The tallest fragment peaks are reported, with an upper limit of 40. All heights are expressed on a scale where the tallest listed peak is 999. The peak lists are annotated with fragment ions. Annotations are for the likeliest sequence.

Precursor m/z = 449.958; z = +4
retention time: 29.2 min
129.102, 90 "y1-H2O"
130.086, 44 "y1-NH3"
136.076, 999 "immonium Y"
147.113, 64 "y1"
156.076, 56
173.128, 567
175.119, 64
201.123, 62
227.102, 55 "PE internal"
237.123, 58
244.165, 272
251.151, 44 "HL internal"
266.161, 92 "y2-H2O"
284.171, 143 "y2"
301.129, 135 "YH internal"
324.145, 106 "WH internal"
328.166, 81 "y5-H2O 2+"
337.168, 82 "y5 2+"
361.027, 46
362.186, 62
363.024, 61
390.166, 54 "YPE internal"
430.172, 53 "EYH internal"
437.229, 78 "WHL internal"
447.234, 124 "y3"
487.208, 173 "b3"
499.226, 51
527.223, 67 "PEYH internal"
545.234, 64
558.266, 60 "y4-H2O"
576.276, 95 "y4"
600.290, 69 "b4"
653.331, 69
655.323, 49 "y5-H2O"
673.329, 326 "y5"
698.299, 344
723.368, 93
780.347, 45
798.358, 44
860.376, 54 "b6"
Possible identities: {"YWHLMETYPEYHK": "98%"}
Modified residues: none
Chemical formula: C86H113N19O22S
Calculated mass: 1795.8028 Da
Matched intensity: 62%
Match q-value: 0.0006
From protein: Larval serum protein 2 (Lsp2, Q24388)
Taxon: Drosophila melanogaster
Termini: one end was not made by the enzyme
Stretches of unproven order: Y1-H3, M5-E6, T7-Y8

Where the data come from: Sample: Drosophila melanogaster. The digesting enzyme was trypsin. Instrument used: Q Exactive. Fragmentation used: HCD.